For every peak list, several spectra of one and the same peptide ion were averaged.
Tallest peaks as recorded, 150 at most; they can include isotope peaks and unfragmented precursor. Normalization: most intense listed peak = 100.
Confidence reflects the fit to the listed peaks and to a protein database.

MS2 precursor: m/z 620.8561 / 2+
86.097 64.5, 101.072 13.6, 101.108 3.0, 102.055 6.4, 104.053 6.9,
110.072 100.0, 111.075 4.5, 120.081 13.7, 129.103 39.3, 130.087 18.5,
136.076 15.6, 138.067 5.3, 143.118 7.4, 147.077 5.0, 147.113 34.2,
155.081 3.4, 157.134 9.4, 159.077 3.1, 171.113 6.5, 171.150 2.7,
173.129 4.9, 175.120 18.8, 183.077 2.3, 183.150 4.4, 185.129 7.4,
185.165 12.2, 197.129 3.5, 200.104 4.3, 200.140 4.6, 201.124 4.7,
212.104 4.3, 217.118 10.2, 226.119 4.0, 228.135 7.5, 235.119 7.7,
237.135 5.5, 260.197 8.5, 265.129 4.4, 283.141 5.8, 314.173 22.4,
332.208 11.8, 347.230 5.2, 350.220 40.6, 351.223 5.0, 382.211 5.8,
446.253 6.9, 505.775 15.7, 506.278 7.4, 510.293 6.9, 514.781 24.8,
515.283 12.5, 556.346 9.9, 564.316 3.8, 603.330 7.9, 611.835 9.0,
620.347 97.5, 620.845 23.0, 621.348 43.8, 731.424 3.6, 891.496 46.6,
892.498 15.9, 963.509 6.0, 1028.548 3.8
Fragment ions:
- y1, 147.113
- y2, 260.197
- y3, 347.230
- y4, 510.293
- y8, 891.496
- y8^2, 446.253
- y9, 1028.548
- y9^2, 514.781
- y10^2, 564.316
- b3, 350.220
- b7, 731.424
- y1-H2O, 129.103
- y1-NH3, 130.087
- y9-H2O^2, 505.775
- b3-H2O, 332.208
- b9-H2O, 963.509
- a2, 185.165
- internal AV-CO, 143.118
- internal AV, 171.113
- internal SI-CO, 173.129
- internal SI, 201.124
- internal PN, 212.104
- internal HP, 235.119
- internal VH, 237.135
- internal PNA, 283.141
- internal PNAV, 382.211
- imm L/I, 86.097
- imm K, 101.108
- imm H, 110.072
- imm Y, 136.076
- imm H isotope, 111.075
- b3 isotope, 351.223
- y9-H2O^2 isotope, 506.278
- y9^2 isotope, 515.283
- y8 isotope, 892.498
Peptide: LVHPNAVYSIK
ID confidence: confident
Mods: none
Formula: C58H93N15O15
Theoretical neutral mass: 1239.6976 Da
Share of listed intensity explained: 62%
Cleavages seen: 7 of 10
Protein: Trk system potassium uptake protein TrkH (trkH, P0AFZ7)
Organism: Escherichia coli

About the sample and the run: organism=Escherichia coli. Ion dissociation was performed by HCD.